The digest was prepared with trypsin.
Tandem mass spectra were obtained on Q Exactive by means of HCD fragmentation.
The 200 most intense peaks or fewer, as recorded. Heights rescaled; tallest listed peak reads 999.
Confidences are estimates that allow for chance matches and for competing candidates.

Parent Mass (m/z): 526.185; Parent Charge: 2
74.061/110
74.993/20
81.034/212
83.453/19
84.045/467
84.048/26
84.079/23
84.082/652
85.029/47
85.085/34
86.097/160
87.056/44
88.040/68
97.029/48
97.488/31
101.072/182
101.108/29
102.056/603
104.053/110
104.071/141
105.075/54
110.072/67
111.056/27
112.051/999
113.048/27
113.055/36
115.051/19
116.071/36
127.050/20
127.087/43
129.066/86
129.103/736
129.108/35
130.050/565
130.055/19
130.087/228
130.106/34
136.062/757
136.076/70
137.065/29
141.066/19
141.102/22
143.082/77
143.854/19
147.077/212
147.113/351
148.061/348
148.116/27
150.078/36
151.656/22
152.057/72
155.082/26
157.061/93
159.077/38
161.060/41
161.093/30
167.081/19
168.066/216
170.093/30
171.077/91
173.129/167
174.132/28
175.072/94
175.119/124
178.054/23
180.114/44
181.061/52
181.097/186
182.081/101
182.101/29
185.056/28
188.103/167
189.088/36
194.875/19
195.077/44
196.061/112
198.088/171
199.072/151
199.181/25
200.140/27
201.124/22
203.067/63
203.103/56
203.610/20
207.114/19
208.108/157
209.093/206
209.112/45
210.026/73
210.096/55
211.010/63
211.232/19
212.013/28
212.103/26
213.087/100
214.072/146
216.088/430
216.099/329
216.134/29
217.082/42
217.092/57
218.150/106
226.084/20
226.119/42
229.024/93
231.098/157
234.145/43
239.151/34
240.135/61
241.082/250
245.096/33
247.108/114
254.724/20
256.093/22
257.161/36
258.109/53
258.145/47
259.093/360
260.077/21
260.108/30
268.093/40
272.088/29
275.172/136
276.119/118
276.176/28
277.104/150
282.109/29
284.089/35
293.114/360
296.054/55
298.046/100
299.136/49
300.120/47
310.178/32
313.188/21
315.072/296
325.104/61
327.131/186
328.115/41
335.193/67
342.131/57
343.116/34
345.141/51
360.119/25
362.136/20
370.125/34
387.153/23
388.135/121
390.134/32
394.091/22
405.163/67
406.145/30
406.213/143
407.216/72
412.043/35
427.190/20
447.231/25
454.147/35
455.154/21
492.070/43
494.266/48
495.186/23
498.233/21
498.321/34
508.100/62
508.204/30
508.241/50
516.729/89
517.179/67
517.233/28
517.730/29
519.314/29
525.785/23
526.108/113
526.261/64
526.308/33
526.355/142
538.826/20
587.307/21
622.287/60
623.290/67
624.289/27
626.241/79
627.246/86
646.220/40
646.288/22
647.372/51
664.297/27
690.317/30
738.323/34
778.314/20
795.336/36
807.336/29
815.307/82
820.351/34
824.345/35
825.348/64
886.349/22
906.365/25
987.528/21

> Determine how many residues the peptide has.
Residue count: 8.

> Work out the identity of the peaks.
148.061 y1 +E, 277.104 y2 +E, 406.145 y3 +E, 259.093 b2 +EE, 388.135 b3 +E, 517.179 b4 +E, 646.220 b5 +E, 130.050 y1-H2O, 241.082 b2-H2O, 370.125 b3-H2O, 102.056 a1, 231.098 a2, 84.045 E-H2O immonium

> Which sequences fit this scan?
EEEEEEEE, 0.99
Probable second peptide in the scan: QPSDTDMGAK, charge 2, m/z 525.23; its peaks: 147.113 y1, 218.150 y2, 226.119 b2, 275.172 y3, 406.213 y4, 622.287 y6, 824.345 y8